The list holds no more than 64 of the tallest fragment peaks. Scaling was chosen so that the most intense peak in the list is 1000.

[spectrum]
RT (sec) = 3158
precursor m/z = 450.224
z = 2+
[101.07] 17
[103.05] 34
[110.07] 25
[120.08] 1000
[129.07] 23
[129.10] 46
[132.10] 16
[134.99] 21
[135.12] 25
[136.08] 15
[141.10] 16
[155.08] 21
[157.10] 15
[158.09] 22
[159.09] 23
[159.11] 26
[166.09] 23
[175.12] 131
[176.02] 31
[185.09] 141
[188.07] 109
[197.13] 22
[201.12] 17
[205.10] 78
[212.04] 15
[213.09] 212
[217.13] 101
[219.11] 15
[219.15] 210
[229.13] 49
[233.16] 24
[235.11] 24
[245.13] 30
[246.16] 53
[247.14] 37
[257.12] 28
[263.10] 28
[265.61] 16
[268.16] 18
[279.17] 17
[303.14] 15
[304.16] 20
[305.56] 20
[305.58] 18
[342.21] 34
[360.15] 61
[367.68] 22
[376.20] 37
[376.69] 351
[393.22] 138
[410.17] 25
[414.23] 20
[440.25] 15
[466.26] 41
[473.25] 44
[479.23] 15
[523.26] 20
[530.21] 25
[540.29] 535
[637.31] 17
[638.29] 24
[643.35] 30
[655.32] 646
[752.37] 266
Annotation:
120.08: imm. F
158.09: y1-NH3
175.12: y1
185.09: internal-PD-CO
213.09: internal-PD
217.13: a2
219.11: internal-FA
229.13: y2-NH3
235.11: internal-DF-CO
245.13: b2
246.16: y2
263.10: internal-DF
360.15: b3
367.68: y6-H2O++
376.20: y3-NH3
376.69: y6++
393.22: y3
410.17: internal-DFF
523.26: y4-NH3
540.29: y4
637.31: y5-H2O
638.29: y5-NH3
655.32: y5
752.37: y6
Proposed peptides:
  FPDFFAR: 99%
Bonds covered: 6 of 6; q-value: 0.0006; From protein: Myeloblastin (Prtn3, Q61096); Organism: Mus musculus; Precursor neutral mass: 898.433 Da; Cleavage: one end was not made by the enzyme

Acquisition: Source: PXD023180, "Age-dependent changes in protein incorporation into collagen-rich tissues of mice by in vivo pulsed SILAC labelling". The sample comes from Mus musculus. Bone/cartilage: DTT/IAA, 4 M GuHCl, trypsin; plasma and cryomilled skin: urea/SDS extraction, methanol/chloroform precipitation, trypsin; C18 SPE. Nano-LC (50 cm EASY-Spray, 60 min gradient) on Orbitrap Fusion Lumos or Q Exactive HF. The sample: treatment: pulsed SILAC heavy lysine diet. Protein digestion was performed with trypsin. Fragmentation type: HCD.